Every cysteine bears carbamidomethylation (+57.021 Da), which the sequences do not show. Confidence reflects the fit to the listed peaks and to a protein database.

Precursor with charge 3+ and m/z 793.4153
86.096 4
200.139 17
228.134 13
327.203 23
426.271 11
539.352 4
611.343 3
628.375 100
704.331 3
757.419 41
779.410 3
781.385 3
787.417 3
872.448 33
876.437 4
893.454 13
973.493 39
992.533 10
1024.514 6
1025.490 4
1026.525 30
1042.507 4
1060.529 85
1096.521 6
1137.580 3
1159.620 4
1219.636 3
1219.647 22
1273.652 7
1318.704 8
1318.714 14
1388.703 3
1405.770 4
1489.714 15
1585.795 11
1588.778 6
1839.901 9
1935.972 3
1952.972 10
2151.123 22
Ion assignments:
628.375  y6
757.419  y7
872.448  y8
973.493  y9
1060.529  y10
1273.652  y12
1489.714  y14
1588.778  y15
1839.901  y18
1952.972  y19
1026.525  y20^2
2151.123  y21
228.134  b2
327.203  b3
426.271  b4
539.352  b5
1219.647  b12
1318.714  b13
611.343  y6-17
1042.507  y10-18
1388.703  b14-17
200.139  a2
787.417  p-18^3
86.096  Imm-L/I
Sequence: NLVVIGGHVTDNVSTDEPSGVIR
ID confidence: 0.99
PTMs: none
Theoretical neutral mass: 2377.2238 Da
Error: +0.1 ppm
Residues the ladder does not order: N1-L2, G6-H8, T10-D11, P18-R23

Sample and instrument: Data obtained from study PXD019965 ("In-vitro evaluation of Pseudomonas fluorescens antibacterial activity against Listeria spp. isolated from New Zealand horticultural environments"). Sample origin: Pseudomonas fluorescens. Sample conditions: material: cells; medium: BHI broth; time: 24 h growth; extract: whole-cell lysate, tryptic digest. Digestion protease: trypsin. Note that the instrument was TripleTOF 6600.